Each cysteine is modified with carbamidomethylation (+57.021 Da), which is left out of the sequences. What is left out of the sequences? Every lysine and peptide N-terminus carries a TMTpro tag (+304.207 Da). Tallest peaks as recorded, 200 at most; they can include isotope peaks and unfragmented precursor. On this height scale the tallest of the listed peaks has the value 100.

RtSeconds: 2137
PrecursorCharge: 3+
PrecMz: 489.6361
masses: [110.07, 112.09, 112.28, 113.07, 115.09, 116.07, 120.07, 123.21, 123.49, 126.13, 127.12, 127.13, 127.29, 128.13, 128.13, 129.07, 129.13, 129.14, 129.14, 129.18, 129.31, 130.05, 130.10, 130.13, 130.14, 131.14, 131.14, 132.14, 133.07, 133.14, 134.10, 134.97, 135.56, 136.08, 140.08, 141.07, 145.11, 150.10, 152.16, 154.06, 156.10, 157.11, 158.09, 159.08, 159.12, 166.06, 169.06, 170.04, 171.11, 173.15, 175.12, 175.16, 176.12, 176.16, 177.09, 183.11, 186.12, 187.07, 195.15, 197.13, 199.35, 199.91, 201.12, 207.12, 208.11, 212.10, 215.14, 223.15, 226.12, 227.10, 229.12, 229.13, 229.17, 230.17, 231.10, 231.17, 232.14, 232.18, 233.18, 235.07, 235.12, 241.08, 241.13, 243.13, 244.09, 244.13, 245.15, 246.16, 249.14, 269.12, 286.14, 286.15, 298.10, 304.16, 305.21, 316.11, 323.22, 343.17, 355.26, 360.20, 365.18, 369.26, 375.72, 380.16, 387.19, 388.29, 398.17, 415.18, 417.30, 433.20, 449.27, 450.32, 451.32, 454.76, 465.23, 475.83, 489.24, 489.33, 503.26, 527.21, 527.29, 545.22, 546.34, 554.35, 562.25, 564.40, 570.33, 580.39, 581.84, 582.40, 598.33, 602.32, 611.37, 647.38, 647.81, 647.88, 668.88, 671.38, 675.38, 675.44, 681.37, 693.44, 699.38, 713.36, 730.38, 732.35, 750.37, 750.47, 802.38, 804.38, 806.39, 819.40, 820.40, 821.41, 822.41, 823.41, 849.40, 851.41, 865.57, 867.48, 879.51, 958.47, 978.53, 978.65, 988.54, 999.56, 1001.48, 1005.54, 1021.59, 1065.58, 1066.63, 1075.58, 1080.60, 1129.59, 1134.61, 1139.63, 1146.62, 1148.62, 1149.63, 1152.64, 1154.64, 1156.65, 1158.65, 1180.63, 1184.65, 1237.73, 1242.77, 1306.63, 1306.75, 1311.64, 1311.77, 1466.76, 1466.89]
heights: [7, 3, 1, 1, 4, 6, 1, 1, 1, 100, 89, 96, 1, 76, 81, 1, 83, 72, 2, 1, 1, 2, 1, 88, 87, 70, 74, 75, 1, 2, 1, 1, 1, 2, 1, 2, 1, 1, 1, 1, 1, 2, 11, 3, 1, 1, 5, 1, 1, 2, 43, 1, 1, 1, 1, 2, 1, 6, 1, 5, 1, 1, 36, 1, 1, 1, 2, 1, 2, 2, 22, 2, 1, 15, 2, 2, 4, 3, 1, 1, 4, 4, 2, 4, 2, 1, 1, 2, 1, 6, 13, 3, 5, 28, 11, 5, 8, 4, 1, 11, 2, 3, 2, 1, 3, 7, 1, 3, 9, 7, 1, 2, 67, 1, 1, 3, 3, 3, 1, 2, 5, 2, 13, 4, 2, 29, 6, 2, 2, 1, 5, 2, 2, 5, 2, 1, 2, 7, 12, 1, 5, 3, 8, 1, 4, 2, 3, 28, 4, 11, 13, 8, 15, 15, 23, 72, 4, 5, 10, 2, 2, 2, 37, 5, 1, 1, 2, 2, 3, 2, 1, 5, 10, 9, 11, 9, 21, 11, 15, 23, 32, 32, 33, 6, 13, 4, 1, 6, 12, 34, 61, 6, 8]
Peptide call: KQIENAR - highly likely
Modifications: only the fixed ones
Formula: C51[13C]14H113N15[15N]4O18
Theoretical neutral mass: 1465.8862 Da
Precursor mass error: +0.2 ppm
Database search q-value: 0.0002
Order not fixed by the main ion series: none
Peak labels: 175.12 (y1); 246.16 (y2); 360.20 (y3); 602.32 (y5); 730.38 (y6); 369.26 (b1++); 865.57 (b2); 978.65 (b3); 554.35 (b4++); 611.37 (b5++); 157.11 (y1-H2O); 158.09 (y1-NH3); 229.13 (y2-NH3); 343.17 (y3-NH3); 713.36 (y6-NH3); 1466.89 (p); 112.09 (imm(R-NH3)); 305.21 (intact tag); 126.13 (reporter); 127.12 (reporter); 127.13 (reporter); 128.13 (reporter); 128.13 (reporter); 129.13 (reporter); 129.14 (reporter); 129.14 (reporter); 130.13 (reporter); 130.14 (reporter); 131.14 (reporter); 131.14 (reporter); 132.14 (reporter); 133.14 (reporter); 176.12 (y1 isotope)

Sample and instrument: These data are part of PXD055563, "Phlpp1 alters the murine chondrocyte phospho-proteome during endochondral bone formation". The sample was prepared from Mus musculus. Sample conditions: material: chondrocytes; extract: total protein (unenriched); fraction: 09. The digestion used trypsin. Acquired on Orbitrap Fusion Lumos.